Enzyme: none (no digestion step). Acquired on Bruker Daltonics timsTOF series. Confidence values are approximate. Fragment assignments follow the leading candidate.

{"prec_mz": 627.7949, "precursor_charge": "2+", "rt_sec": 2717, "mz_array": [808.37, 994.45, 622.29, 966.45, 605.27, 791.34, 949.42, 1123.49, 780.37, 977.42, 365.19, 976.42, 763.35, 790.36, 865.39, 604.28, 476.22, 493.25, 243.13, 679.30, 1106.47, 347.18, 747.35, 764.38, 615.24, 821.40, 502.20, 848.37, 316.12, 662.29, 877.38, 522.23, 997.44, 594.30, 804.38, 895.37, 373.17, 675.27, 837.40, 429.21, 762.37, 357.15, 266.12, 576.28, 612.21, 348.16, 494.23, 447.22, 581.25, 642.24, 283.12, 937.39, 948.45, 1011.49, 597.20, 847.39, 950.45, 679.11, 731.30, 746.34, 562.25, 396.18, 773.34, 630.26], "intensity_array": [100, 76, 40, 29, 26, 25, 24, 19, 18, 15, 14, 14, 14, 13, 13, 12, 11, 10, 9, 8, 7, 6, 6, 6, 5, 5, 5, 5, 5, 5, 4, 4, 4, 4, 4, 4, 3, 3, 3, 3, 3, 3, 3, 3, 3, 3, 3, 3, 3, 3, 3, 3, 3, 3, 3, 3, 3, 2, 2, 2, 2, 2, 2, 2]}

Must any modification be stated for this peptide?
No modification to report.

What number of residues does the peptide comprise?
A total of 9 residues.

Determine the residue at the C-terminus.
L/I, leucine or isoleucine.

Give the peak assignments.
y3 447.22 | b2 266.12 | b3 365.19 | b4 493.25 | b5 622.29 | b6 808.37 | b7 994.45 | b8 1123.49 | b8++ 562.25 | y2-H2O 243.13 | y3-H2O 429.21 | b3-H2O 347.18 | b3-NH3 348.16 | b4-NH3 476.22 | b5-H2O 604.28 | b5-NH3 605.27 | b6-H2O 790.36 | b6-NH3 791.34 | b6-NH3++ 396.18 | b7-NH3 977.42 | b8-NH3 1106.47 | a5 594.30 | a6 780.37 | a7 966.45 | int(EW) 316.12 | int(WW) 373.17 | int(HVQE) 494.23 | int(EWW) 502.20 | int(QEWW) 630.26

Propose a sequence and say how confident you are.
{"QHVQEWWEL": 0.99}

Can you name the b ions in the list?
b2, b3, b4, b5, b6, b7 and b8.

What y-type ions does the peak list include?
y3.

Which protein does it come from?
Sulfotransferase 1A1 (SULT1A1, P50225), residues 174 to 182 (not unique: other genes encoding it, 2).

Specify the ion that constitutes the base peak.
It is b6 at m/z 808.37: the first 6 residues (QHVQEW), charge 1+.